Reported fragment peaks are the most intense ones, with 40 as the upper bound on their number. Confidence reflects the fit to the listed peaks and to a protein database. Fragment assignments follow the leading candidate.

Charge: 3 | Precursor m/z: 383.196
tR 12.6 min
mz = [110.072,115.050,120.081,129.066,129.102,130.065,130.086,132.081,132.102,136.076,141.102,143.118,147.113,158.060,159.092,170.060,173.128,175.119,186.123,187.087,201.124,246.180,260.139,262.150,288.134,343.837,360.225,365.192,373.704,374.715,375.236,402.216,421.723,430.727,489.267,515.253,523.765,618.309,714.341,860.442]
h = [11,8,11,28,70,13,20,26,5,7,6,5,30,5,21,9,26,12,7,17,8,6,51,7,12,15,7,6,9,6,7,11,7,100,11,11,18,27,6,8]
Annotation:
115.050,GG internal
129.102,y1-H2O
130.086,y1-NH3
147.113,y1
159.092,W immonium
186.123,GK internal
246.180,y2
260.139,a2
288.134,b2
360.225,y3
365.192,y6-NH3++
373.704,y6++
402.216,y7++
421.723,y8-H2O++
430.727,y8++
489.267,y4
515.253,y9-NH3++
523.765,y9++
618.309,y5
860.442,y8
Putative peptide: TWGGKEENVK
Probability: 99%
Modifications: none; Formula: C50H78N14O17; Calculated mass: 1146.5669 Da; Matched intensity: 66%; Bond coverage: 9 of 9; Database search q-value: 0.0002; Observed mass: 1146.566 Da; Residues whose order the peaks leave open: none

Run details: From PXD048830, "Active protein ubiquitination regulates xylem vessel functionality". Sample: Arabidopsis thaliana. Sample details: material: seedling; treatment: dexamethasone (DEX); dose: 10 uM; time: 6 h; medium: Murashige and Skoog medium; extract: ubiquitin remnant (K-ε-GG) peptide immunoprecipitation. The peptides come from proteins digested with trypsin. Which instrument and fragmentation? Q Exactive Plus and HCD.